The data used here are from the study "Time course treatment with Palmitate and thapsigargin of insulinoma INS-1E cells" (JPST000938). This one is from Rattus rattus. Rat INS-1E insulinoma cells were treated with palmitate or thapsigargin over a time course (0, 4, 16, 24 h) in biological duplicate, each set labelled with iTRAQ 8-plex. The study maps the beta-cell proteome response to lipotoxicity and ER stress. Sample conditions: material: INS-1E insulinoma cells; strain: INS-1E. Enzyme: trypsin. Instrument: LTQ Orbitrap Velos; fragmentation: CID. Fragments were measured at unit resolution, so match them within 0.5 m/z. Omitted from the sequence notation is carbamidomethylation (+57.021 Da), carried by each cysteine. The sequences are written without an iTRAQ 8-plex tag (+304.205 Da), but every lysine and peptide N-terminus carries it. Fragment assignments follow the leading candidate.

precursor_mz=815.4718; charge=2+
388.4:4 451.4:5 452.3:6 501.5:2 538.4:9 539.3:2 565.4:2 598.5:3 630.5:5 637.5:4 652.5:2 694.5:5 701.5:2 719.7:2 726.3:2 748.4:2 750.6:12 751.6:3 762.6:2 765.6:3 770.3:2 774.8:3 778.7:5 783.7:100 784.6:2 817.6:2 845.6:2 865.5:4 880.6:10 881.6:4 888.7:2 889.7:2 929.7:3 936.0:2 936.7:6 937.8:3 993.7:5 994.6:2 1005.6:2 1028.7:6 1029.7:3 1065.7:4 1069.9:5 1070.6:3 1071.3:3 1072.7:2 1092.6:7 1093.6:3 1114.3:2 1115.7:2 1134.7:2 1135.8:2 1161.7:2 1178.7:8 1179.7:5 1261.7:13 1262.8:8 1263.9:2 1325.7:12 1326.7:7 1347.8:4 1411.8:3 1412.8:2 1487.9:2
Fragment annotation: 451.4 y1 +K, 538.4 y2 +S, 637.5 y3 +V, 750.6 y4 +L, 865.5 y5 +D, 936.7 y6 +A, 1065.7 y7 +E, 1178.7 y8 +L, 452.3 b1 +M[+15.9949], 565.4 b2 +L, 694.5 b3 +E, 765.6 b4 +A, 880.6 b5 +D, 993.7 b6 +L, 1092.6 b7 +V, 1179.7 b8 +S, 539.3 y2 13C, 751.6 y4 13C, 881.6 b5 13C, 937.8 y6 13C, 994.6 b6 13C, 1093.6 b7 13C
Candidates:
* M[+15.9949]LEADLVSK [confident, 99%]
Calculated mass: 1628.9269 Da
Backbone bonds with an ion: 8 of 8
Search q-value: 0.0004
From protein: Tudor domain-containing protein 7 (Tdrd7, Q9R1R4)
Position in protein: 1-9